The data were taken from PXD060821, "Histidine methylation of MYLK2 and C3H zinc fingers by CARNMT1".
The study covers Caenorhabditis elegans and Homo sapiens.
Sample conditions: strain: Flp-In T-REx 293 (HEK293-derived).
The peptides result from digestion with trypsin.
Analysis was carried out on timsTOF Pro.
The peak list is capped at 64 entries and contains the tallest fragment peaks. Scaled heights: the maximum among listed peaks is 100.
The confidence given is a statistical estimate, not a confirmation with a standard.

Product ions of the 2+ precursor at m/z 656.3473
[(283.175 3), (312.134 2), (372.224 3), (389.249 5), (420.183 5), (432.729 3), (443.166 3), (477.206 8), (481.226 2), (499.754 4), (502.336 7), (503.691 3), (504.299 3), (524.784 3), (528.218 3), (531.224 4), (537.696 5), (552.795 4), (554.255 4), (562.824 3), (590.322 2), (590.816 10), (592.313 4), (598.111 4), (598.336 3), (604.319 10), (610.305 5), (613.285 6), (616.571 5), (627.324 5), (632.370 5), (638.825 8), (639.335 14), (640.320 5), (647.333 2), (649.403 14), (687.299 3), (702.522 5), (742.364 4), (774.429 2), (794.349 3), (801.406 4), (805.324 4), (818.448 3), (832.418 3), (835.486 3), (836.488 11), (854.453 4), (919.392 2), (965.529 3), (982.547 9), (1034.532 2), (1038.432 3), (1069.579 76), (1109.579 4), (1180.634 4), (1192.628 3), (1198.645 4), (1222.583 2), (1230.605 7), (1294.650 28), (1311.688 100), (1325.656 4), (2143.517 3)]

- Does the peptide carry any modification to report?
  No, there is none to report.

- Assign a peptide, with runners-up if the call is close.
  NQSFWFINKK (99%)

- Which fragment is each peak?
  1311.688  precursor
1069.579  y8
649.403  y5
590.816  y9-NH3²⁺
982.547  y7
477.206  b4
502.336  y4
389.249  y3
632.370  y5-NH3
965.529  y7-NH3
372.224  y3-NH3
835.486  y6
818.448  y6-NH3
647.333  precursor-H2O²⁺
590.322  y9-H2O²⁺
312.134  b3-H2O

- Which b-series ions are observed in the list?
  b4.

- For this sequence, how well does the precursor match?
  +2.2 ppm, based on a calculated m/z of 656.3459.

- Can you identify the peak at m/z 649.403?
  Assignment for m/z 649.403: y5, i.e. the last 5 residues (FINKK), charge 1+.